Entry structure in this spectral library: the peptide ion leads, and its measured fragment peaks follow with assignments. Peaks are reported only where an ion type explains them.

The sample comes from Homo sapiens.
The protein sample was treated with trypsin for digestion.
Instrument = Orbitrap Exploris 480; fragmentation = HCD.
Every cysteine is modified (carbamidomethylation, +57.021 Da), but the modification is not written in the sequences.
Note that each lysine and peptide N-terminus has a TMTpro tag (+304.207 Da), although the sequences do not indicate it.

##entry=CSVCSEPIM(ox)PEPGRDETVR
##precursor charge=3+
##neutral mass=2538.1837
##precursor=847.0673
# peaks
(158.092 19) <y1-NH3>
(175.119 224) <y1>
(305.214 44) <whole tag>
(358.179 25) <int. PIM(ox)>
(375.234 48) <y3>
(456.730 32) <y8-NH3²⁺>
(465.243 238) <b1>
(486.266 23) <y4-H2O>
(504.277 143) <y4>
(552.276 40) <b2>
(619.302 25) <y5>
(623.351 22) <a3>
(651.345 80) <b3>
(651.809 25) <y11²⁺>
(724.877 231) <y13-CH4SO²⁺>
(756.876 62) <y13²⁺>
(811.374 54) <b4>
(825.734 999) <p-CH4SO³⁺>
(841.063 39) <p-H2O³⁺>
(898.406 35) <b5>
(912.452 86) <y8-NH3>
(929.478 100) <y8>
(999.458 49) <a6>
(1009.441 22) <b6-H2O>
(1027.450 237) <b6>
(1138.546 123) <y10-NH3>
(1155.579 46) <y10>
(1174.032 28) <b18-H2O²⁺>
(1237.585 42) <b8>
(1448.746 33) <y13-CH4SO>
Probability correct: 99%

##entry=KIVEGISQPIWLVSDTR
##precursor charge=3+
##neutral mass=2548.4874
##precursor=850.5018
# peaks
(159.091 268) <imm W>
(175.119 373) <y1>
(183.149 199) <int. PI-CO>
(211.144 85) <int. PI>
(276.166 999) <y2>
(305.214 470) <whole tag>
(369.261 171) <b1²⁺>
(425.803 236) <b2²⁺>
(475.339 150) <b3²⁺>
(478.225 125) <y4>
(539.858 173) <b4²⁺>
(568.369 338) <b5²⁺>
(577.294 109) <y5>
(624.911 365) <b6²⁺>
(659.422 187) <b7-H2O²⁺>
(668.429 234) <b7²⁺>
(690.376 221) <y6>
(723.451 202) <b8-H2O²⁺>
(732.457 384) <b8²⁺>
(837.523 206) <b10²⁺>
(876.455 358) <y7>
(1086.592 711) <y9>
(1301.683 353) <y11>
(1471.792 149) <y13>
(1600.831 124) <y14>
(1699.900 119) <y15>
Probability correct: 99%

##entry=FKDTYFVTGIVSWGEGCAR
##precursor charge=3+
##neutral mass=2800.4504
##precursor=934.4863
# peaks
(120.080 550) <imm F>
(136.075 334) <imm Y>
(159.091 189) <imm W>
(175.118 403) <y1>
(305.213 368) <whole tag>
(424.286 103) <a1>
(452.282 167) <b1>
(463.207 386) <y4>
(500.308 673) <b3²⁺>
(550.831 248) <b4²⁺>
(632.362 532) <b5²⁺>
(649.271 366) <y6>
(705.898 999) <b6²⁺>
(755.432 555) <b7²⁺>
(796.951 147) <b8-H2O²⁺>
(805.954 208) <b8²⁺>
(825.460 272) <b9-H2O²⁺>
(834.472 410) <b9²⁺>
(835.349 302) <y7>
(891.008 233) <b10²⁺>
(922.381 796) <y8>
(1021.450 675) <y9>
(1134.535 162) <y10>
(1191.554 570) <y11>
(1292.601 709) <y12>
(1391.669 288) <y13>
(1538.737 249) <y14>
(1701.803 111) <y15>
(1802.849 193) <y16>
Probability correct: 99%